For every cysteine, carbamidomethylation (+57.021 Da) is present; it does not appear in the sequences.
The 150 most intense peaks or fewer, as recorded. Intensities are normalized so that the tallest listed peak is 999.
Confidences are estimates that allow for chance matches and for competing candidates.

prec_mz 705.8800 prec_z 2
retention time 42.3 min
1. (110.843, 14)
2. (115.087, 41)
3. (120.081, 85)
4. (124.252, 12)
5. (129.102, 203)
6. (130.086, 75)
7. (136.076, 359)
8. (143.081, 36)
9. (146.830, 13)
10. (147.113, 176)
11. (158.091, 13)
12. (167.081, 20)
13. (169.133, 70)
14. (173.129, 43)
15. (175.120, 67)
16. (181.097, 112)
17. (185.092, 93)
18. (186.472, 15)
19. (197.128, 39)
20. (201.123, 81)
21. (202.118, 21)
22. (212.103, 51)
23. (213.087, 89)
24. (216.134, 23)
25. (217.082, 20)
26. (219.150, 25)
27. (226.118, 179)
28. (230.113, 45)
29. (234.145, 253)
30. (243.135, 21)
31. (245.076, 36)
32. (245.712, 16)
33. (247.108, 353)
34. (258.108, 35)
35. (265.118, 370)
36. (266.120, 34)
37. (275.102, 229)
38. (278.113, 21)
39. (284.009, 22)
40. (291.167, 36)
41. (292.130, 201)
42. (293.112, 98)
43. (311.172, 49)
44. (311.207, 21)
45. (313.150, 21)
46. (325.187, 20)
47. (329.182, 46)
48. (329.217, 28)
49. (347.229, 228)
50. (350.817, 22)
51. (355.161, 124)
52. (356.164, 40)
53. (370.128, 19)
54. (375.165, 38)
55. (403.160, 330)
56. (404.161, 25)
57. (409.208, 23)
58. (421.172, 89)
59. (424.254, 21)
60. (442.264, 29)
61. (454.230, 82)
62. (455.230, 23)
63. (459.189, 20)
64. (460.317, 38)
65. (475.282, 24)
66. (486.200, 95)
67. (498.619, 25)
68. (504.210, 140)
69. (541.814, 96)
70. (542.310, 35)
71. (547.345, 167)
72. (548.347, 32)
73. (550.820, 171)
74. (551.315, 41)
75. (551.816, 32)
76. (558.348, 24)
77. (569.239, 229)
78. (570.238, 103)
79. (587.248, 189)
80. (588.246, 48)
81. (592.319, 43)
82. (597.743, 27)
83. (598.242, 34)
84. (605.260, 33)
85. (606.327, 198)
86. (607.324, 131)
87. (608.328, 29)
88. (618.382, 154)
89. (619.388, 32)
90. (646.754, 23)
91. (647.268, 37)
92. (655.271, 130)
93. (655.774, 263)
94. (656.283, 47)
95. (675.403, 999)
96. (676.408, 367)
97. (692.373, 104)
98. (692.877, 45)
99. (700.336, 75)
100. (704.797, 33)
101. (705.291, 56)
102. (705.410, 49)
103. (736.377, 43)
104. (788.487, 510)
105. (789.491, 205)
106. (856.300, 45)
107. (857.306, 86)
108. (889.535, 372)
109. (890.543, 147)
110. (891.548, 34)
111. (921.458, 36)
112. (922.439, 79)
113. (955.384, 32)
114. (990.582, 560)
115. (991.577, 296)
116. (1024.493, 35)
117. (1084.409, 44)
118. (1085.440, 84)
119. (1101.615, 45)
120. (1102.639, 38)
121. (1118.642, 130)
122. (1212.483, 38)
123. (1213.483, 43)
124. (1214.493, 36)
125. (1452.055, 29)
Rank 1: EYQTTLGASILSK (secure, 99%)
Mods: none
Monoisotopic mass: 1409.7402 Da
Mass error: +3.7 ppm
Matched intensity: 60%
Bond coverage: 11 of 12
Protein: Ras-related protein Rab-7b (RAB7B, Q96AH8)
Position in protein: 36-48
Fragment ions: 675.40: y7; 990.58: y10; 788.49: y8; 889.54: y9; 265.12: a2; 676.41: y7 M+1; 136.08: imm. Y; 403.16: b3-H2O; 991.58: y10 M+1; 234.15: y2; 275.10: b2-H2O; 347.23: y3; 789.49: y8 M+1; 129.10: y1-H2O; 292.13: internal YQ; 147.11: y1; 550.82: y11-H2O++; 547.35: y5; 618.38: y6; 890.54: y9 M+1; 504.21: b4-H2O; 1118.64: y11; 293.11: b2; 421.17: b3; 201.12: internal SI; 130.09: y1-NH3; 212.10: internal QT-H2O; 329.18: internal LGAS; 1101.62: y11-NH3; 230.11: internal QT; 173.13: internal SI-CO; 460.32: y4; 891.55: y9 M+2; 266.12: a2 M+1; 605.26: b5-H2O; 548.35: y5 M+1; 619.39: y6 M+1; 329.22: y3-H2O; 404.16: b3-H2O M+1; 216.13: y2-H2O; 202.12: internal QT-CO

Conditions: Derived from Homo sapiens. Fragmentation method: HCD.